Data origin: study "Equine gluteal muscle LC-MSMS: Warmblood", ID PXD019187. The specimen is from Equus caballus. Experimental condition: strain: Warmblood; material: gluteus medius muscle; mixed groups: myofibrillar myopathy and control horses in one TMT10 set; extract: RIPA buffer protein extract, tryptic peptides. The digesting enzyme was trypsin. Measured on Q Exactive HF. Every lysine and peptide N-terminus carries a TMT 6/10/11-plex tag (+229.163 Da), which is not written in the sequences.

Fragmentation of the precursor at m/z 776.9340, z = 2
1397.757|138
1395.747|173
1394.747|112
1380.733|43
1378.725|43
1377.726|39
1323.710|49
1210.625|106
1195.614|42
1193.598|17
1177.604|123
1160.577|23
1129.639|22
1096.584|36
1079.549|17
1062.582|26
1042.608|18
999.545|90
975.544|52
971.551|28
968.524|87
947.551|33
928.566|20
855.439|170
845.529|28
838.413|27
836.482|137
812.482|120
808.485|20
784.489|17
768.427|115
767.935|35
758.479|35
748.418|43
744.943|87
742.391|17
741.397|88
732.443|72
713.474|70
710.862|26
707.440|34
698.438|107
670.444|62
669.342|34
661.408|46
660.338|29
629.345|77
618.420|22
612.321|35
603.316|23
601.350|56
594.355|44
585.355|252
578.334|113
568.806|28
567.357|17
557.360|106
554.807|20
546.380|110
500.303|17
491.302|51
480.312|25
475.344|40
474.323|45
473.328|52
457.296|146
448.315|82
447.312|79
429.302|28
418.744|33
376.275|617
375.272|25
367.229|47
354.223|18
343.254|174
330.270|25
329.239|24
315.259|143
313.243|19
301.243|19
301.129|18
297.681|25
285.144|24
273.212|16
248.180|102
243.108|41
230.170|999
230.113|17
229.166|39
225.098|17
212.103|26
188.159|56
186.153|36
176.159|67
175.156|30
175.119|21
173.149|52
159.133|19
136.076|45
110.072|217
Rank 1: LNQINYSDK 99%
Mods: only the fixed ones; Chemical formula: C63[13C]8H115N15[15N]2O21; Error: -8.2 ppm; Share of listed intensity explained: 54%; Bond coverage: 8 of 8; Source protein: Nebulin (NEB, F6U1P4); Protein positions: 3716-3724; Measured neutral mass: 1551.853 Da; Order not fixed by the main ion series: none
Labelled peaks: y1 (376.275) | y2 (491.302) | y3 (578.334) | y4 (741.397) | y5 (855.439) | y6 (968.524) | y7 (1096.584) | y8 (1210.625) | b1 (343.254) | b2 (457.296) | b3 (585.355) | b4 (698.438) | b5 (812.482) | b6 (975.544) | b7 (1062.582) | b8 (1177.604) | y5-NH3 (838.413) | y7-NH3 (1079.549) | y8-NH3 (1193.598) | b8-NH3 (1160.577) | a1 (315.259) | a2 (429.302) | a3 (557.360) | a4 (670.444) | a5 (784.489) | a6 (947.551) | p-H2O 2+ (767.935) | p-NH3 2+ (768.427) | immonium Y (136.076) | cleaved tag (230.170)
Likely also present: HLNLEYHSNM[+15.9949]IADAVK, 3+, precursor 777.08. Ions: y2 (475.344) | b2 (480.312) | y3 (546.380) | b3 (594.355) | y4 (661.408) | b4 (707.440) | y5 (732.443) | b5 (836.482) | y6 (845.529) | b6 (999.545)